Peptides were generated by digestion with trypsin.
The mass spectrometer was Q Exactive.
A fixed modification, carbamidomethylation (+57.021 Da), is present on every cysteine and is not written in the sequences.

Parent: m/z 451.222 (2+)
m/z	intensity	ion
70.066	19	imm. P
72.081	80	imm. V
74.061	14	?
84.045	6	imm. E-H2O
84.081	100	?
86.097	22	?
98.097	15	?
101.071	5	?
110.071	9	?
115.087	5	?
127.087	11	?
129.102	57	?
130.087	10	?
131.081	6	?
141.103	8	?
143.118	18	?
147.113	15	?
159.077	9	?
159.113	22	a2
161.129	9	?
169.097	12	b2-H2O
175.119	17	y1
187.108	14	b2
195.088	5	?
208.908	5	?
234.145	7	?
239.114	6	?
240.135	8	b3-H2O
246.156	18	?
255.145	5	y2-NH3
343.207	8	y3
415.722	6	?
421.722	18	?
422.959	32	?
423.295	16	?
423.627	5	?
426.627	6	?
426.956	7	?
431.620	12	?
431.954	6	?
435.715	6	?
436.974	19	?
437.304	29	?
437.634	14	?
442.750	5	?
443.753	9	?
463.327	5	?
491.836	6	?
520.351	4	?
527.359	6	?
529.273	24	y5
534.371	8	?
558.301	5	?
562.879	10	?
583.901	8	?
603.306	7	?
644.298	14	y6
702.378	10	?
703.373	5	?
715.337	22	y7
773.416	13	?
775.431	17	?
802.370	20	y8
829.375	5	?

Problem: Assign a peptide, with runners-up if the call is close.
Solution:
#1 VSADGEAPR (very high)

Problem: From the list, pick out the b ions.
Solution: b2.

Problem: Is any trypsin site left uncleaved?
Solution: No missed sites.

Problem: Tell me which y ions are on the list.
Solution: y1, y3, y5, y6, y7 and y8.

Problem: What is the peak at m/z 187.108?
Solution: mz=187.108; ion=b2; description=the first 2 residues (VS), charge 1+